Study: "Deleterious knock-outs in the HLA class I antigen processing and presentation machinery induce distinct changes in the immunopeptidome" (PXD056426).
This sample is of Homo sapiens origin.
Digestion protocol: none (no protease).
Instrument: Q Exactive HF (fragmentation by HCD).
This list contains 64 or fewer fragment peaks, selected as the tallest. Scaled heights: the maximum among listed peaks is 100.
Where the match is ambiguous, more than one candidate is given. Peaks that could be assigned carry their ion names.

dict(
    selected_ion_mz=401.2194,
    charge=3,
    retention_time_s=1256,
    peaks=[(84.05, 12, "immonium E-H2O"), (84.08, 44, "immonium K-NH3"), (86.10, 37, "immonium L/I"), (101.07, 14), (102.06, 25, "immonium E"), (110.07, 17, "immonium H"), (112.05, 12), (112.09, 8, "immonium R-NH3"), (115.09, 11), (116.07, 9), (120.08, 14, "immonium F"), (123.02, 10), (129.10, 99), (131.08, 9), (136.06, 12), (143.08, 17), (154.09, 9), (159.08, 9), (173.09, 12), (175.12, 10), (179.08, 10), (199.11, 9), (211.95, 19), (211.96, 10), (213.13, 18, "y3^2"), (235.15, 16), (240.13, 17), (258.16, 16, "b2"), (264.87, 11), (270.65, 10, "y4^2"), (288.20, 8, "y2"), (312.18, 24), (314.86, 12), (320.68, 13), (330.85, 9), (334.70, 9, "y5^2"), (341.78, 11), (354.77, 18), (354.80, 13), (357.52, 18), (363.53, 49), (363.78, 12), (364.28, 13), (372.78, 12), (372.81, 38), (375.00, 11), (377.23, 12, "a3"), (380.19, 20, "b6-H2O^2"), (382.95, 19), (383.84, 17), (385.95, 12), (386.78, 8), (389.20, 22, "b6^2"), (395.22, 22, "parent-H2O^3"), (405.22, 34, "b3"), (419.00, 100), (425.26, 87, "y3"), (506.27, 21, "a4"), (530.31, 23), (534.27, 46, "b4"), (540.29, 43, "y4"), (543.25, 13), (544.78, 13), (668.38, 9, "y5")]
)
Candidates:
1. RTFEKDHRL (confidence 0.99)
Mods: none
Chemical formula: C52H84N18O15
Calculated mass: 1200.6364 Da
Mass error: +0.0 ppm
Explained intensity: 41%
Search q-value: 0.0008
Protein match: Eukaryotic translation initiation factor 4E transporter (EIF4ENIF1, Q9NRA8)
Protein positions: 164-172
Organism: Homo sapiens